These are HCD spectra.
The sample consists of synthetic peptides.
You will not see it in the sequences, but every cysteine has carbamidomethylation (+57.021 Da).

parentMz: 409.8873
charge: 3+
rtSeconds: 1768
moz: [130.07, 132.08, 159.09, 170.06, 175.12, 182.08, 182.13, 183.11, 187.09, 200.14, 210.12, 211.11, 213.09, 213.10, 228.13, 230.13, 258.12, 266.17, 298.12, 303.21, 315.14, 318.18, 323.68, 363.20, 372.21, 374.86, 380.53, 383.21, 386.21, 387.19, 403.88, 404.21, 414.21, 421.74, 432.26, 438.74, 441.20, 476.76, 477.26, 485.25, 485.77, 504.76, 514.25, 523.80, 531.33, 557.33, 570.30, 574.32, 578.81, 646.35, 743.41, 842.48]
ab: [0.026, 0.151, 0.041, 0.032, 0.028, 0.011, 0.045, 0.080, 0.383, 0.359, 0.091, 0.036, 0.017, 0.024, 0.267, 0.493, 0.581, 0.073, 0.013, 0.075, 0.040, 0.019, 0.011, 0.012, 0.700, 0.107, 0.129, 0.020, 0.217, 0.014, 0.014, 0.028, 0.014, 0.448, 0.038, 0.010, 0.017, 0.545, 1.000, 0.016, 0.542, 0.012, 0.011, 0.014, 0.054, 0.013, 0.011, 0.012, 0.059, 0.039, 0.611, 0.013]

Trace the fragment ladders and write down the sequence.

A precursor at m/z 409.8873 with charge 3+ means a neutral mass of 1226.640 Da.

y ladder (C-terminus first), start = water + proton (19.018):
y1 175.12: +156.10 = R
y2 303.21: +128.09 = K
y3 432.26: +129.05 = E
y4 531.33: +99.07 = V
y5 646.35: +115.02 = D
y6 743.41: +97.06 = P
y7 842.48: +99.07 = V
Whole peptide (MH+) minus the last y ion: 385.17 = an unread stretch

b series | from N-terminus | start H+ (1.007):
b2 258.12: +257.11 = possibly A + W, or E + Q
b4 485.25: +227.13 = possibly A + R, or L/I + N, or Q + V

Between the cleavages of b 258.12 and y 842.48, by the precursor mass: 128.05 = Q

Putting the steps together: {257.11}QVPDVEKR. This is not a full sequence.

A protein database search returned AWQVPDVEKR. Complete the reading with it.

The gap of 257.11 is AW, calculated 257.116.
Calculated mass 1226.641 Da; observed 1226.640 Da.

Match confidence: very strong
Ions assigned: 175.12 -> y1, 303.21 -> y2, 432.26 -> y3, 531.33 -> y4, 266.17 -> y4²⁺, 646.35 -> y5, 323.68 -> y5²⁺, 743.41 -> y6, 372.21 -> y6²⁺, 842.48 -> y7, 421.74 -> y7²⁺, 485.77 -> y8²⁺, 578.81 -> y9²⁺, 258.12 -> b2, 485.25 -> b4, 363.20 -> y6-H2O²⁺, 476.76 -> y8-H2O²⁺, 477.26 -> y8-NH3²⁺, 570.30 -> y9-NH3²⁺, 230.13 -> a2, 403.88 -> parent-H2O³⁺, 404.21 -> parent-NH3³⁺, 200.14 -> internal QV-CO, 213.09 -> internal PD, 228.13 -> internal QV, 315.14 -> internal WQ, 414.21 -> internal WQV, 441.20 -> internal PDVE, 159.09 -> Imm-W